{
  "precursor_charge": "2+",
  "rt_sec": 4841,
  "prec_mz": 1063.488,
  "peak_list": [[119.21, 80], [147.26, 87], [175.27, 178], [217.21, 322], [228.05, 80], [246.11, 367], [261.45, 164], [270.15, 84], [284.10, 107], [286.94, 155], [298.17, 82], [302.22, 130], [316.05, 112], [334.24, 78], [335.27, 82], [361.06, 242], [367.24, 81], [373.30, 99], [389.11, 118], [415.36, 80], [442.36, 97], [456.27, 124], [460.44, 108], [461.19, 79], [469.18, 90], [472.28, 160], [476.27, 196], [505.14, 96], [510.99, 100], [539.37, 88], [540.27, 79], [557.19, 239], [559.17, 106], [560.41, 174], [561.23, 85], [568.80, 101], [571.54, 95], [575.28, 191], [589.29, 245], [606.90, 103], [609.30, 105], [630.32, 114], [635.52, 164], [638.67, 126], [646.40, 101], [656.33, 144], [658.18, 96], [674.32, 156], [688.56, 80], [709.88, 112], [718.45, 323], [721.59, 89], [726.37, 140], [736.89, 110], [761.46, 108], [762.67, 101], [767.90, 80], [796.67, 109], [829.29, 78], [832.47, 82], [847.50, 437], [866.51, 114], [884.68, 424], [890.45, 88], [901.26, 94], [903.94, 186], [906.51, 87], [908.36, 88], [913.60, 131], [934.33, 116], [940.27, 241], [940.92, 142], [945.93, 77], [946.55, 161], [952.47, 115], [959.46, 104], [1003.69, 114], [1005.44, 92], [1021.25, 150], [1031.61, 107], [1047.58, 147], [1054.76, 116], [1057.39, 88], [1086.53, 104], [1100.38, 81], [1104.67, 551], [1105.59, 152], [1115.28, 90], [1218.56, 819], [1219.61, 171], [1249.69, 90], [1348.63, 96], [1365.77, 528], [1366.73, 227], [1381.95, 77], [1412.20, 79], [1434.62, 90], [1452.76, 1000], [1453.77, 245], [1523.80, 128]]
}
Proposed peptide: VSDGPFASFNGTVEEIDDAR
Est. probability: 99%
Mods: none
Elemental formula: C91H136N24O35
Share of listed intensity explained: 49%
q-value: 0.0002
Observed mass: 2124.961 Da
Assigned peaks:
- y1, 175.27
- y2, 246.11
- b3-H2O, 284.10
- b3, 302.22
- b5, 456.27
- y4, 476.27
- a6, 575.28
- y5, 589.29
- a7, 646.40
- b7-H2O, 656.33
- b7, 674.32
- y6, 718.45
- b8, 761.46
- y7-H2O, 829.29
- y7, 847.50
- y16^2+, 884.68
- b9-H2O, 890.45
- b9, 908.36
- y8, 946.55
- y9, 1047.58
- precursor-H2O^2+, 1054.76
- y10, 1104.67
- y10 M+1, 1105.59
- y11, 1218.56
- y11 M+1, 1219.61
- y12, 1365.77
- y12 M+1, 1366.73
- y13, 1452.76
- y13 M+1, 1453.77
- y14, 1523.80

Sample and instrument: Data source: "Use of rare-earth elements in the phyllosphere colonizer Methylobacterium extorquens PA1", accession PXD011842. Source organism: Methylorubrum extorquens PA1. The sample: strain: PA1; material: bacterial cells. The proteins had been digested by trypsin. MS instrument: Orbitrap Fusion | fragmentation: HCD. The fragment scans are low resolution (about ±0.5 m/z).